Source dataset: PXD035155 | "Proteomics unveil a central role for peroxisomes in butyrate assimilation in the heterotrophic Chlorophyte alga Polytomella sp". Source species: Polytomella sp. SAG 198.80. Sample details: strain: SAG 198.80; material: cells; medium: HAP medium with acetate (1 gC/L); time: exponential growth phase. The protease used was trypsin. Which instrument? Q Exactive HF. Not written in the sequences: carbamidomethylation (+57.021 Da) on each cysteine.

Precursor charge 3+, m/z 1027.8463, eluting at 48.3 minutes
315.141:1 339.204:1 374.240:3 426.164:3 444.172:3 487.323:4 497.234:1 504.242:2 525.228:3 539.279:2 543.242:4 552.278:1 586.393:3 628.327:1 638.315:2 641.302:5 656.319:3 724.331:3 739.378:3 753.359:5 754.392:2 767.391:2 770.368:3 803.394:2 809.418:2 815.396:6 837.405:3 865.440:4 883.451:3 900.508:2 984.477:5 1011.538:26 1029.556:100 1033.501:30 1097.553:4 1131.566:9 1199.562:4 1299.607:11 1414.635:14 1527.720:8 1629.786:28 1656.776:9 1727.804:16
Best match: TAANSIYVPVPLQAEIDCQSGILHAEER
ID confidence: 90%
Close rivals: none
Molecular formula: C133H213N37O45S | Calculated mass: 3080.5237 Da | Mass error: -2.1 ppm | Share of listed intensity explained: 39% | Bond coverage: 11 of 27 | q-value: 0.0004 | Source protein: PCI domain-containing protein (PPAR00522_LOCUS14020, A0A7S0V359)
Assignments: y4 at 504.242, y5 at 641.302, y6 at 754.392, y9 at 1011.538, y11 at 1299.607, y12 at 1414.635, y13 at 1527.720, y14 at 1656.776, y15 at 1727.804, y18++ at 1033.501, y20++ at 1131.566, b8-NH3 at 803.394, internal PLQ at 339.204